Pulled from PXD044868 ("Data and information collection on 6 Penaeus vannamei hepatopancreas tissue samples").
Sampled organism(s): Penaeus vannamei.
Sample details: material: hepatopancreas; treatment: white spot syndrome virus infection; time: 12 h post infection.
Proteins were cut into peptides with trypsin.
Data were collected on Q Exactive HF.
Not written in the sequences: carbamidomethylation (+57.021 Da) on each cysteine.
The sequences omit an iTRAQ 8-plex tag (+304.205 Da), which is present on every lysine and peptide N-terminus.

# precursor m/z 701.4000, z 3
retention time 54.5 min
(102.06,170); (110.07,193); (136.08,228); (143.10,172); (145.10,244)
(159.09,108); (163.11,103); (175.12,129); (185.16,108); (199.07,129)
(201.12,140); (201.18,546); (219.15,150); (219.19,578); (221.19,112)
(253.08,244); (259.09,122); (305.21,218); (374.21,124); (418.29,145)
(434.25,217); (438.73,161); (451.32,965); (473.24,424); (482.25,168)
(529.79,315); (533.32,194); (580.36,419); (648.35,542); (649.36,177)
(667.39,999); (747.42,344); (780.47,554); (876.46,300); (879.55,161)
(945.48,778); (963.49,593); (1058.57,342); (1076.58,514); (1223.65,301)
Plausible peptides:
1) EVDVESLFVLSEK (99%)
Chemical formula: C81[13C]14H156N20[15N]2O30
Theoretical neutral mass: 2101.1768 Da
Mass error: +0.6 ppm
Bonds covered: 12 of 12
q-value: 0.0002
Protein: Midasin (C7M84_014008, A0A3R7NVK2)
Residues: 1304-1316
Protein's organism: Penaeus vannamei
Residues whose order the peaks leave open: none
Assigned peaks:
| m/z | ion |
|---|---|
| 102.06 | imm. E |
| 201.12 | int SL |
| 305.21 | tag ion |
| 434.25 | b1 |
| 451.32 | y1 |
| 533.32 | b2 |
| 580.36 | y2 |
| 648.35 | b3 |
| 667.39 | y3 |
| 747.42 | b4 |
| 780.47 | y4 |
| 876.46 | b5 |
| 879.55 | y5 |
| 945.48 | b6-H2O |
| 963.49 | b6 |
| 1058.57 | b7-H2O |
| 1076.58 | b7 |
| 1223.65 | b8 |